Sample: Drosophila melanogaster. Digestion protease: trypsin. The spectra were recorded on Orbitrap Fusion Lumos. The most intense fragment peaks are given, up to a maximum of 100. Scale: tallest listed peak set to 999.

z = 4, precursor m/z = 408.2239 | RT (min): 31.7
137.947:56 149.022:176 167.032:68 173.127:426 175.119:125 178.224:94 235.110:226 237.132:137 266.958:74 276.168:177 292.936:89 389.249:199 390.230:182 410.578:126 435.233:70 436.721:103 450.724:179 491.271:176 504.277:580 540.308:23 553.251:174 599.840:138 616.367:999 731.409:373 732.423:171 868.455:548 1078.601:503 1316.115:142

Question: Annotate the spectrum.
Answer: 175.119 (y1 +R); 276.168 (y2 +T); 389.249 (y3 +L); 504.277 (y4 +D); 731.409 (y6 +NI); 868.455 (y7 +H); 491.271 (y8²⁺ +L); 1078.601 (y9 +P); 173.127 (a2); 237.132 (VH internal)

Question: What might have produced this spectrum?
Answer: LSDVHPLHNIDLTR [0.99]

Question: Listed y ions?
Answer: y1, y2, y3, y4, y6, y7, y8 and y9.

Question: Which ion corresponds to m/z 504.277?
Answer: Ion y4 is the peak at m/z 504.277: the last 4 residues (DLTR), charge 1+.